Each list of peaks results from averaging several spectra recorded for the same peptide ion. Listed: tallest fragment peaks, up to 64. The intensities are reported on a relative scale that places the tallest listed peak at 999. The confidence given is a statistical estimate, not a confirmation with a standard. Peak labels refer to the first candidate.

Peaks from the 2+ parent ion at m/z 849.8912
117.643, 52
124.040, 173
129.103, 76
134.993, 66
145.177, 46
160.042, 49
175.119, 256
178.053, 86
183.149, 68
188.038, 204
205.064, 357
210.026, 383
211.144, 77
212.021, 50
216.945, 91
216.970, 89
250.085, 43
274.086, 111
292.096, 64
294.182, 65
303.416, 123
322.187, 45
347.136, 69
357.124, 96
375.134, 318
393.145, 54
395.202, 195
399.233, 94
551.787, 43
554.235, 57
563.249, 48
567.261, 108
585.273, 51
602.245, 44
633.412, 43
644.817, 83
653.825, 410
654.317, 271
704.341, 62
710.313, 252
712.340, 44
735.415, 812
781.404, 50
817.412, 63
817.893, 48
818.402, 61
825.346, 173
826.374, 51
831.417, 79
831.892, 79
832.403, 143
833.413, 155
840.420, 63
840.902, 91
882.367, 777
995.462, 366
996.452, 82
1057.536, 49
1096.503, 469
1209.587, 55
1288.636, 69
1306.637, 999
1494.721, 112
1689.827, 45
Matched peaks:
175.119  y1 +R
395.202  y3 +GY
710.313  y7
825.346  y8 +N(deam)
882.367  y9 +G
995.462  y10 +L
1096.503  y11 +T
1209.587  y12 +L
1306.637  y13 +P
653.825  y13^2
1494.721  y15 +ST
205.064  b2 +GM(ox)
292.096  b3 +S
393.145  b4 +T
817.412  b8
1288.636  y13-18
644.817  y13-18^2
274.086  b3-18
375.134  b4-18
585.273  b6-18
817.893  precursor-64^2
183.149  PL-28 internal
211.144  PL internal
654.317  y13^2+i
818.402  precursor-64^2+i
996.452  y10+i
Leading candidate: GM(ox)STPLTLGN(deam)GSGNGYR
Estimated probability: 80%
Other candidates: GM(ox)STPLTLGNGSGN(deam)GYR - 20%

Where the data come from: The sample originates from Escherichia coli. The fragments were produced by HCD.